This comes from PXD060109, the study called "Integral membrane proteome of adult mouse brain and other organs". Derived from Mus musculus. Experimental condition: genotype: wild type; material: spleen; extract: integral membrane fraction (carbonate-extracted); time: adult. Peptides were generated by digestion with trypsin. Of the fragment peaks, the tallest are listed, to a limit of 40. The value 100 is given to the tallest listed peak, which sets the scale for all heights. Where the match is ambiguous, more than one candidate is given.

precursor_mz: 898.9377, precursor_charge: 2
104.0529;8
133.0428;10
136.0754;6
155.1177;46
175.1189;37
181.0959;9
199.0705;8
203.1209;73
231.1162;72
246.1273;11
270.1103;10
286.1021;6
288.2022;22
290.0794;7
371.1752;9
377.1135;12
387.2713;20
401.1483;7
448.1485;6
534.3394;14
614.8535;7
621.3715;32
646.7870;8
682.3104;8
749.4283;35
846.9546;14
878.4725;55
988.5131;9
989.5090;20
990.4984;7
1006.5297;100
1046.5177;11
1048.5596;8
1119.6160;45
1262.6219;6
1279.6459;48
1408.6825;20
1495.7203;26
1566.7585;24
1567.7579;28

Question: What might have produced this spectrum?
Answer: VMASEC[+57.0215]IQEQSFVIR
Assignment confidence: high, 99%

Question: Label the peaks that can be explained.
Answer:
104.0529,imm M
133.0428,imm C(cam)
175.1189,y1
203.1209,a2
231.1162,b2
288.2022,y2
290.0794,internal-EC[+57.0215]
371.1752,b4-H2O
377.1135,internal-SEC[+57.0215]
387.2713,y3
448.1485,internal-ASEC[+57.0215]
534.3394,y4
621.3715,y5
749.4283,y6
878.4725,y7
988.5131,y8-H2O
989.5090,y8-NH3
1006.5297,y8
1119.6160,y9
1262.6219,y10-NH3
1279.6459,y10
1408.6825,y11
1495.7203,y12
1566.7585,y13
1567.7579,y13 isotope